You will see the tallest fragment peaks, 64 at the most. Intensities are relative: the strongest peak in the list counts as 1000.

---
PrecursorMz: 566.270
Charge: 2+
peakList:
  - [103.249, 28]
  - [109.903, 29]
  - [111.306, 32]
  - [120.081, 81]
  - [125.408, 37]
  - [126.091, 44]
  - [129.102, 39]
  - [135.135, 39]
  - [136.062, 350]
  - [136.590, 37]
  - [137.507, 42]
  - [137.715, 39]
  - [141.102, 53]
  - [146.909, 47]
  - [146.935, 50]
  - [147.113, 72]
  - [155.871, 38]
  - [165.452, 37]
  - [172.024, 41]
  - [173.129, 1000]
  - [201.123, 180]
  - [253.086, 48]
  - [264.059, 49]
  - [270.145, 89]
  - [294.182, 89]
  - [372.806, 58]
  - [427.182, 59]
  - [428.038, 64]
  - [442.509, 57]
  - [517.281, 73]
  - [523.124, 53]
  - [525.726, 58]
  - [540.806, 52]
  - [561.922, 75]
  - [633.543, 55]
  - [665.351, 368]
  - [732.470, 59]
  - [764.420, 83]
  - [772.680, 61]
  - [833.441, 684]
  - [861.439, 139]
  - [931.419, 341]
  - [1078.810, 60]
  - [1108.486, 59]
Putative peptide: SLS[Phospho]VEELFK 99%
Modified residues: phosphorylation on S3; Elemental formula: C48H79N10O19P; Calculated monoisotopic mass: 1130.5261 Da; Share of listed intensity explained: 61%; Cleavages seen: 5 of 8; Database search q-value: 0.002; Species: Exaiptasia diaphana; Precursor neutral mass: 1130.525 Da; Order not fixed by the main ion series: S1-L2, E5-L7
Annotated peaks: 120.08 = F immonium; 129.10 = y1-H2O+; 147.11 = y1+; 173.13 = a2+; 201.12 = b2+; 270.15 = b3-H3PO4+; 294.18 = y2+; 517.28 = prec-H3PO4++; 665.35 = y5+; 764.42 = y6+; 833.44 = y7-H3PO4+; 931.42 = y7+

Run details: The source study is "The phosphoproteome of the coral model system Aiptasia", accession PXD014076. Origin (species): Exaiptasia diaphana. The sample: material: whole anemones; extract: TiO2 phosphopeptide enrichment after high pH fractionation. Proteins were proteolysed with trypsin. Note that fragments of known charge are reported as if singly charged.